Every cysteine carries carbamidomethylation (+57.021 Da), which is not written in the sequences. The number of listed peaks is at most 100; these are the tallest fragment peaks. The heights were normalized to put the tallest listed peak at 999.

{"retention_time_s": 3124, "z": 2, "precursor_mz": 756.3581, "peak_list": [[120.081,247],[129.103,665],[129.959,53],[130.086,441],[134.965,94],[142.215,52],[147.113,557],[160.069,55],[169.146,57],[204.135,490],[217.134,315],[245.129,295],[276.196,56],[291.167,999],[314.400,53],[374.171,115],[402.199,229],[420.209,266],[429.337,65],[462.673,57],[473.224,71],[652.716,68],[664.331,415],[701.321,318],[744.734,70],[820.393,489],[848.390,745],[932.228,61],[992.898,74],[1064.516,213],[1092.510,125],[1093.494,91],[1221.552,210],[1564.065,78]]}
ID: EERQSAFPFESGK, 99%
Mods: none; Molecular formula: C66H98N18O23; Error: -2.4 ppm; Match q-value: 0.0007; Protein match: Galectin-3 (Lgals3, P16110); Residues: 198-210; Taxon: Mus musculus; Order taken from the database: E1-A6
Fragment matches: 147.113 is y1, 204.135 is y2, 291.167 is y3, 420.209 is y4, 664.331 is y6, 701.321 is b6, 848.390 is b7, 473.224 is b8²⁺, 1092.510 is b9, 1221.552 is b10, 129.103 is y1-H2O, 130.086 is y1-NH3, 402.199 is y4-H2O, 820.393 is a7, 1064.516 is a9, 217.134 is int. FP-CO, 245.129 is int. FP, 374.171 is int. PFE, 120.081 is imm. F

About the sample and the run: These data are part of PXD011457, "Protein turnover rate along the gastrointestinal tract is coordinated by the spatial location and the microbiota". In terms of species, the sample is from Mus musculus. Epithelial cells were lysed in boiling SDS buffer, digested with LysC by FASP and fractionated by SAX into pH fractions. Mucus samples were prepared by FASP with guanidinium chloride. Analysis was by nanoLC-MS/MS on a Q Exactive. Sample details: fraction: SAX fraction pH 11. The experiment used HCD for fragmentation.